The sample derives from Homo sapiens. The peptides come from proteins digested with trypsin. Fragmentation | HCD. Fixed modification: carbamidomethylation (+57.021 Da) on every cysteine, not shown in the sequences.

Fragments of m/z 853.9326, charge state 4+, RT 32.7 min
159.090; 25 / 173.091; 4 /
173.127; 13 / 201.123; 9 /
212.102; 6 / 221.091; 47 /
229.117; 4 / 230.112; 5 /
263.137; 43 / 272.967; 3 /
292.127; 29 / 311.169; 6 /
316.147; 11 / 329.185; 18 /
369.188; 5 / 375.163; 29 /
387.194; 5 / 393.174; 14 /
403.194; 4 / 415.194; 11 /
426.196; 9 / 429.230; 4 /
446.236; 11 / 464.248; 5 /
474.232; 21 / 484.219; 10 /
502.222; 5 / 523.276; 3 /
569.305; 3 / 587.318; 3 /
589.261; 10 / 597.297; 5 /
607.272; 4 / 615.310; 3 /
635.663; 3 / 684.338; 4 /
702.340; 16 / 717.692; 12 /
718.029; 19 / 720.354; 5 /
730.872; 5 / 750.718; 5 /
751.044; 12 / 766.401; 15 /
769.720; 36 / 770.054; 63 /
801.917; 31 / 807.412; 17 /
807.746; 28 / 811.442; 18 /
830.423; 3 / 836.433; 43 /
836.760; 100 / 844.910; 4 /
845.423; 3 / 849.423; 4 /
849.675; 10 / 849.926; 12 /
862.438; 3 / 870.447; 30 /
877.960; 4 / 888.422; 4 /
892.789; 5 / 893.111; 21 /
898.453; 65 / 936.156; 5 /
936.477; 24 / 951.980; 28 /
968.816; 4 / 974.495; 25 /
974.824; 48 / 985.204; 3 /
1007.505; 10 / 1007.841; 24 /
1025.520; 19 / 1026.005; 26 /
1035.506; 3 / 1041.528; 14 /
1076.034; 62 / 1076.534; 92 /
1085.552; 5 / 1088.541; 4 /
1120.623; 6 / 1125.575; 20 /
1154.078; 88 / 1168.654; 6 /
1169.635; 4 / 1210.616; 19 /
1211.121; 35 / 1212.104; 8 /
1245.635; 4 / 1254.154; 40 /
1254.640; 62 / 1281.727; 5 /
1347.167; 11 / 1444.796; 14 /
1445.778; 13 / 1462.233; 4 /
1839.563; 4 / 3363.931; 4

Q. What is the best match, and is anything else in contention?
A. YGATVDLWSIGVTFYHAATGSLPFRPFEGPR
Chance of being right: 0.99

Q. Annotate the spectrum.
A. 159.090: Imm-W | 173.091: internal AT | 173.127: internal TV-CO | 201.123: internal TV | 212.102: internal GAT-H2O | 221.091: b2 | 229.117: internal DL | 230.112: internal GAT | 292.127: b3 | 316.147: internal TVD | 329.185: y3 | 375.163: b4-H2O | 393.174: b4 | 415.194: internal DLW | 429.230: internal TVDL | 474.232: b5-H2O | 589.261: b6-H2O | 607.272: b6 | 684.338: y6-H2O | 702.340: b7-H2O | 717.692: y19³⁺ | 718.029: y19³⁺ 13C | 720.354: b7 | 730.872: y13²⁺ | 750.718: y20³⁺ | 766.401: y14²⁺ | 769.720: y21³⁺ | 770.054: y21³⁺ 13C | 801.917: y15²⁺ | 807.412: y22³⁺ | 807.746: y22³⁺ 13C | 836.433: y23³⁺ | 836.760: y23³⁺ 13C | 849.423: parent-H2O⁴⁺ | 849.675: parent-NH3⁴⁺ | 849.926: parent-NH3⁴⁺ 13C | 870.447: y16²⁺ | 888.422: b8-H2O | 898.453: y24³⁺ | 936.156: y25³⁺ | 951.980: y17²⁺ | 974.495: y26³⁺ | 974.824: y26³⁺ 13C | 1007.505: y27³⁺ | 1007.841: y27³⁺ 13C | 1025.520: y18²⁺ | 1076.034: y19²⁺ | 1076.534: y19²⁺ 13C | 1085.552: y9-NH3 | 1088.541: b10-H2O | 1125.575: y20²⁺ | 1154.078: y21²⁺ | 1210.616: y22²⁺ | 1211.121: y22²⁺ 13C | 1245.635: y23-NH3²⁺ | 1254.154: y23²⁺ | 1347.167: y24²⁺

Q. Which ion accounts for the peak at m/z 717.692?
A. You are looking at y19³⁺ at m/z 717.692, which corresponds to the last 19 residues (TFYHAATGSLPFRPFEGPR), charge 3+.